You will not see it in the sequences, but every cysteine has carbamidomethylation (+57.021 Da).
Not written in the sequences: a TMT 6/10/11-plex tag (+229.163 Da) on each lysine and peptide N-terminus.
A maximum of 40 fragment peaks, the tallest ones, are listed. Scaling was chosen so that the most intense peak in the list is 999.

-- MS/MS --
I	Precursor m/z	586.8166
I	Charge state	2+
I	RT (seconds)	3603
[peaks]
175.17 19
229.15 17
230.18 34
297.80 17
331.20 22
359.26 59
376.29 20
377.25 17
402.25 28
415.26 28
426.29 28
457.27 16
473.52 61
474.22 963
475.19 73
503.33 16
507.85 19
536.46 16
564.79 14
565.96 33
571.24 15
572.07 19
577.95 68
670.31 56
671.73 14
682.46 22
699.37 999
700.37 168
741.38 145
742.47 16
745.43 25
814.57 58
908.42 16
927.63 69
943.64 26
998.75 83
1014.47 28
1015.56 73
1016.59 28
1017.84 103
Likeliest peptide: EDPVAWAR
Reliability: almost certain, 99%
Elemental formula: C50[13C]4H82N13[15N]O15
Calculated mass: 1171.6189 Da
Intensity explained: 78%
Bond coverage: 6 of 7
Observed mass: 1171.619 Da
Stretches of unproven order: P3-V4
Peak labels:
| m/z | ion |
|---|---|
| 699.37 | y6 |
| 474.22 | b2 |
| 700.37 | y6 M+1 |
| 741.38 | b5 |
| 475.19 | b2 M+1 |
| 927.63 | b6 |
| 577.95 | parent-H2O(2+) |
| 359.26 | b1 |
| 814.57 | y7 |
| 670.31 | b4 |
| 415.26 | y3-NH3 |
| 682.46 | y6-NH3 |
| 331.20 | a1 |
| 175.17 | y1 |
| 742.47 | b5 M+1 |

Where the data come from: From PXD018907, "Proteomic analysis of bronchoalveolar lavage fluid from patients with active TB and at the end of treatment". This one is from Homo sapiens. Digested with trypsin. MS2 spectra: CID, acquired on Orbitrap Fusion Lumos. Fragment m/z values are accurate only to about 0.5.